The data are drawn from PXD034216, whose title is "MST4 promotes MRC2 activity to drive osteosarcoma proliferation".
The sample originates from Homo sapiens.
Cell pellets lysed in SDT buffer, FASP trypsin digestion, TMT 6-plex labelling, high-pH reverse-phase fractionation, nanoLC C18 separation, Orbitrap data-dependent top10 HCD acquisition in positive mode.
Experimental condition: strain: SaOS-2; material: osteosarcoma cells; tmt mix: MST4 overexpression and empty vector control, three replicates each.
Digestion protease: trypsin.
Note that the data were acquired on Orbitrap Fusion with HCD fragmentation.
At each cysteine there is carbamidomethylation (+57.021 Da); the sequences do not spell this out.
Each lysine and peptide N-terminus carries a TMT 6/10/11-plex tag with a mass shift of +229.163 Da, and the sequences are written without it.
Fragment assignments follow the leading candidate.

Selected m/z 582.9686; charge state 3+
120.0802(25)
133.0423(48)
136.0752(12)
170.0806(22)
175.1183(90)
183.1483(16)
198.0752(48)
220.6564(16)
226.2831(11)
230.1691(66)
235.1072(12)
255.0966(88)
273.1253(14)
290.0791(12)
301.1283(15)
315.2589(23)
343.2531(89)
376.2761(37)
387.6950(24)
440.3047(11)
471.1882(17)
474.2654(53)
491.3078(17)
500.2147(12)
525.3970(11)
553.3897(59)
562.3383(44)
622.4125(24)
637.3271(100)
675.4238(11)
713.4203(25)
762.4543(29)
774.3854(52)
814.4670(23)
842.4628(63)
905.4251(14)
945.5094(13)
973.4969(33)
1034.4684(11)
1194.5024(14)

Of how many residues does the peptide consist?
Peptide length = 12 residues.

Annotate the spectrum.
637.3271 y5, 175.1183 y1, 343.2531 b1, 230.1691 whole tag, 842.4628 b5, 553.3897 b3, 474.2654 y4, 774.3854 y6, 133.0423 imm(C(cam)), 973.4969 b6, 713.4203 b4, 387.6950 y6^2, 814.4670 a5, 315.2589 a1, 301.1283 internal-HY, 1194.5024 y9, 905.4251 y7, 945.5094 a6, 136.0752 imm(Y), 290.0791 internal-CE, 235.1072 internal-YA, 500.2147 internal-PLCE, 1034.4684 y8, 525.3970 a3, 440.3047 b2

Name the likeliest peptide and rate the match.
LPLCEMHYALDR (confident, 99%)

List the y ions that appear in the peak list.
y1, y4, y5, y6, y7, y8 and y9.